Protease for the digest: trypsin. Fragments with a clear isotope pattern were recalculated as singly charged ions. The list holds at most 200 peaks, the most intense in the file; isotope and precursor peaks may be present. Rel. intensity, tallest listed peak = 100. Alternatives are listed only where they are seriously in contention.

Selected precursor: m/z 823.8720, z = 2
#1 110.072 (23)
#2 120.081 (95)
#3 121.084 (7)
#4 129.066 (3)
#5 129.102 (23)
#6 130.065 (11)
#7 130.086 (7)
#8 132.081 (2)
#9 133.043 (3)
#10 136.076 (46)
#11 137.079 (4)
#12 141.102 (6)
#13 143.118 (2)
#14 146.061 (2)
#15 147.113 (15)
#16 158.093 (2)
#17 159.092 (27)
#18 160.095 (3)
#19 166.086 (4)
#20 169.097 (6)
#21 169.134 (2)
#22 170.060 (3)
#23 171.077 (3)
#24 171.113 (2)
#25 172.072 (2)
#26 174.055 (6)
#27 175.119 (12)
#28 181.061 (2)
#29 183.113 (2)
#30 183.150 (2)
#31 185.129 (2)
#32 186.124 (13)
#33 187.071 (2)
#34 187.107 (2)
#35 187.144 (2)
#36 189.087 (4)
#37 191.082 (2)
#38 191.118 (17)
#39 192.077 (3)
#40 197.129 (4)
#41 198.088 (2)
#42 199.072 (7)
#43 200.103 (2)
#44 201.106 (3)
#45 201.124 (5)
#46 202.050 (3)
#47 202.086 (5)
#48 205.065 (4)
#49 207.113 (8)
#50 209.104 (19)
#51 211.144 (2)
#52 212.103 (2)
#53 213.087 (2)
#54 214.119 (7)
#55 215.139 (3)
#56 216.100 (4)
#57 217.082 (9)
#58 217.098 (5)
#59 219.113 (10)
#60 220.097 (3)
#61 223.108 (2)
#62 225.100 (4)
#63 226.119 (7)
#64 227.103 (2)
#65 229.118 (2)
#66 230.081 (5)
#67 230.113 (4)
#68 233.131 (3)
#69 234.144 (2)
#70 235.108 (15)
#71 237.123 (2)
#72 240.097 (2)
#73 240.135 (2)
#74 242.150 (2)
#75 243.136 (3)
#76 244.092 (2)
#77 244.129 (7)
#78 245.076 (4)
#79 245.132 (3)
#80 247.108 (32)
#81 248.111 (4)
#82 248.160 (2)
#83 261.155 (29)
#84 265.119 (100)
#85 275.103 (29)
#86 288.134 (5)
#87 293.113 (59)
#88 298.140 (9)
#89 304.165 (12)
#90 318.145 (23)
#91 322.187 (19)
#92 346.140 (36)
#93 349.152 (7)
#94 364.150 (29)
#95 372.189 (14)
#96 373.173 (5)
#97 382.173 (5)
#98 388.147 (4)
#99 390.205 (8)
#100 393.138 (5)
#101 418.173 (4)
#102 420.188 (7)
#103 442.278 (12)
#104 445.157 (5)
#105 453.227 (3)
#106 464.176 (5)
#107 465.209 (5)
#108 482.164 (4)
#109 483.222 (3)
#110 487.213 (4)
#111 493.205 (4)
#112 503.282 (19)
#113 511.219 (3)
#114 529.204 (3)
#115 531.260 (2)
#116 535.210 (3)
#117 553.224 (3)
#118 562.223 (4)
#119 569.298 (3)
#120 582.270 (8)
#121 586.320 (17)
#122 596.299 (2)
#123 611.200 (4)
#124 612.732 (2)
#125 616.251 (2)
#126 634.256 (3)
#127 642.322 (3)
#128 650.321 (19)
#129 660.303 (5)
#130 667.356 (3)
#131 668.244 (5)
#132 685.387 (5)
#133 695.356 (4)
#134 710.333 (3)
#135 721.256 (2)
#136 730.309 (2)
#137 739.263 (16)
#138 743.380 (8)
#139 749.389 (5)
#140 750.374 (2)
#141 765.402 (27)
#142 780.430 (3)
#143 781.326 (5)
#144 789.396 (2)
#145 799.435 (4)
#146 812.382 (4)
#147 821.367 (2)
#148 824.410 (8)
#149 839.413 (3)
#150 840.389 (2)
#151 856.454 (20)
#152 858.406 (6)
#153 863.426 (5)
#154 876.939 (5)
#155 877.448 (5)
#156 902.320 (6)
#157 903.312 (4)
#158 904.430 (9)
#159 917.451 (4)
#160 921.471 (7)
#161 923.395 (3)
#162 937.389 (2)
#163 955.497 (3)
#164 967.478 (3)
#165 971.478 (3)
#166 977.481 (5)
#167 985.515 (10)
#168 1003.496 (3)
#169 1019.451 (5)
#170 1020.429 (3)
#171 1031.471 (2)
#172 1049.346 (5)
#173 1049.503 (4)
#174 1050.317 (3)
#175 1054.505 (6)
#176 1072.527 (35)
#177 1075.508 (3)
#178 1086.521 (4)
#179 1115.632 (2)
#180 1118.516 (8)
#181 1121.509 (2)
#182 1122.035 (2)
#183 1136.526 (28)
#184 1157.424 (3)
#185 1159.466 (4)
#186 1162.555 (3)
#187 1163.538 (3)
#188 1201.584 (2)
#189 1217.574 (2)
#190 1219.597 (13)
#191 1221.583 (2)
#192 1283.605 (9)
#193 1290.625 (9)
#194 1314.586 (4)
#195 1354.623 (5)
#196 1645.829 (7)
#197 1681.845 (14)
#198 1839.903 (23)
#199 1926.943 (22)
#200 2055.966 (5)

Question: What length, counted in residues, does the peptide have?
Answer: 14 residues long.

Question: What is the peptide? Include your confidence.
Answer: EYAFSEGNVM[+15.9949]LENK
Reliability: firm

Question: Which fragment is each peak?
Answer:
m/z 265.119: a2
m/z 120.081: immonium F
m/z 293.113: b2
m/z 136.076: immonium Y
m/z 346.140: b3-H2O
m/z 1072.527: y10-CH4SO
m/z 261.155: y2
m/z 275.103: b2-H2O
m/z 364.150: b3
m/z 1136.526: y10
m/z 129.102: y1-H2O
m/z 856.454: y8-CH4SO
m/z 650.321: y5
m/z 503.282: y4
m/z 191.118: internal AF-CO
m/z 586.320: y5-CH4SO
m/z 147.113: y1
m/z 235.108: internal YA
m/z 372.189: y3-H2O
m/z 186.124: internal NV-CO
m/z 1219.597: y11-CH4SO
m/z 219.113: internal AF
m/z 1290.625: y12-CH4SO
m/z 217.082: internal SE
m/z 1283.605: y11
m/z 390.205: y3
m/z 207.113: internal YA-CO
m/z 1118.516: y10-H2O
m/z 199.072: internal SE-H2O
m/z 214.119: internal NV
m/z 244.129: y2-NH3
m/z 130.086: y1-NH3
m/z 121.084: immonium F iso1
m/z 863.426: y7
m/z 685.387: y6-CH4SO
m/z 749.389: y6
m/z 373.173: y3-NH3
m/z 1354.623: y12
m/z 388.147: internal SEGN
m/z 137.079: immonium Y iso1
m/z 418.173: internal GNVM[+15.9949]
m/z 799.435: y7-CH4SO
m/z 189.087: internal SE-CO
m/z 493.205: b4-H2O
m/z 1049.503: y9
m/z 216.100: internal EN-CO
m/z 215.139: internal LE-CO
m/z 483.222: a4
m/z 243.136: internal LE
m/z 511.219: b4
m/z 245.132: y2-NH3 iso1
m/z 1031.471: y9-H2O
m/z 187.071: internal EG
m/z 244.092: internal EN
m/z 172.072: internal GN

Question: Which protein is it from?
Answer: SFRICE_000129 (SFRICE_000129, A0A2H1W1E6, Spodoptera frugiperda), residues 233 to 246 (shared; other genes: 1).

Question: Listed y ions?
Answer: y1, y2, y3, y4, y5, y6, y7, y9, y10, y11 and y12.